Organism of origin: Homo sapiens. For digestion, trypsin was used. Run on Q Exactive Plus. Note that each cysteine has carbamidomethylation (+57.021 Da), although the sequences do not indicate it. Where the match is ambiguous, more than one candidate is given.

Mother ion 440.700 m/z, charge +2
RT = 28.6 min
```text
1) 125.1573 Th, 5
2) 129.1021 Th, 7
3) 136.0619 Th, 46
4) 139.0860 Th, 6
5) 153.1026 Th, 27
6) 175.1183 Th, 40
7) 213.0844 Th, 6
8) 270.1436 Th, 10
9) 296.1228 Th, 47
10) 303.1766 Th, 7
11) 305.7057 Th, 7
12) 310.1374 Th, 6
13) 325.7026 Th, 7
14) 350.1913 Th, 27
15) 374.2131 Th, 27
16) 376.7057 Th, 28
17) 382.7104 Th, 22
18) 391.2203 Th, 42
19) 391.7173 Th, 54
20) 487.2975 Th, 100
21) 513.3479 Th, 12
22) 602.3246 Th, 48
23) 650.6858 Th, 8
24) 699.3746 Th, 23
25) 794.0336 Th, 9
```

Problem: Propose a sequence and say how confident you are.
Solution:
  T(+79.97)PDIAQR [almost certain]

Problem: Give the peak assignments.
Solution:
- 175.1183: y1
- 213.0844: int. PD
- 296.1228: b3-H3PO4
- 303.1766: y2
- 350.1913: y6^2
- 374.2131: y3
- 487.2975: y4
- 602.3246: y5
- 699.3746: y6

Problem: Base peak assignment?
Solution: The peak at m/z 487.2975 is the ion y4, which here means the last 4 residues (IAQR), charge 1+.

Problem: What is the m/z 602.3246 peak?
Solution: m/z 602.3246 is due to y5, that is, the last 5 residues (DIAQR), charge 1+.

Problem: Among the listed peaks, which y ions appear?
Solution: y1, y2, y3, y4, y5 and y6.

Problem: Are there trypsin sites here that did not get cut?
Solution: No missed sites.